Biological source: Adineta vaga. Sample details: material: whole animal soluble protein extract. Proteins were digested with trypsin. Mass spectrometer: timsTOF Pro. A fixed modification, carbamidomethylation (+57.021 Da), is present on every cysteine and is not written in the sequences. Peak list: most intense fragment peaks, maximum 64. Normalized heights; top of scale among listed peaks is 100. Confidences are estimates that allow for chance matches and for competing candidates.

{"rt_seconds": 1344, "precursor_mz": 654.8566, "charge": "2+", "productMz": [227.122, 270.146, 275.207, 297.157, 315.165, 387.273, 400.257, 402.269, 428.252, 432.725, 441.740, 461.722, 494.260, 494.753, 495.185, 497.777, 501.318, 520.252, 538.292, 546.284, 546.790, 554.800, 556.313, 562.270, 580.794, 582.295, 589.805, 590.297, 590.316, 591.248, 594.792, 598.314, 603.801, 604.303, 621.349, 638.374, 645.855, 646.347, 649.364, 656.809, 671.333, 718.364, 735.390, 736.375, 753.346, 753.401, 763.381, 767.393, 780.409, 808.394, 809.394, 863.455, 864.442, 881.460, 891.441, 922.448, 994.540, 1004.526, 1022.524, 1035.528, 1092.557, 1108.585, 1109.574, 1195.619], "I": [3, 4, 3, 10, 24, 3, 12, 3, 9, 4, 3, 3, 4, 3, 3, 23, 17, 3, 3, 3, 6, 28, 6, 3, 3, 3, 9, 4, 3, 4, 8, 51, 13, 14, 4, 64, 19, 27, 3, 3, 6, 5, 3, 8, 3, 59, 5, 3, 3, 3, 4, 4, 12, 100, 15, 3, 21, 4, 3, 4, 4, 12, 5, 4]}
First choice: LSNIQDHNLVR, probability 99%
Elemental formula: C55H93N19O18 | Error: +3.1 ppm | Intensity explained: 79%
Fragment ions:
387.273 y3
501.318 y4
638.374 y5
753.401 y6
881.460 y7
994.540 y8
497.777 y8^2
1108.585 y9
554.800 y9^2
1195.619 y10
598.314 y10^2
315.165 b3
428.252 b4
556.313 b5
671.333 b6
808.394 b7
922.448 b8
461.722 b8^2
1035.528 b9
621.349 y5-NH3
735.390 y6-H2O
736.375 y6-NH3
863.455 y7-H2O
864.442 y7-NH3
432.725 y7-NH3^2
546.284 y9-NH3^2
589.805 y10-NH3^2
297.157 b3-H2O
538.292 b5-H2O
400.257 a4
645.855 parent-H2O^2
646.347 parent-NH3^2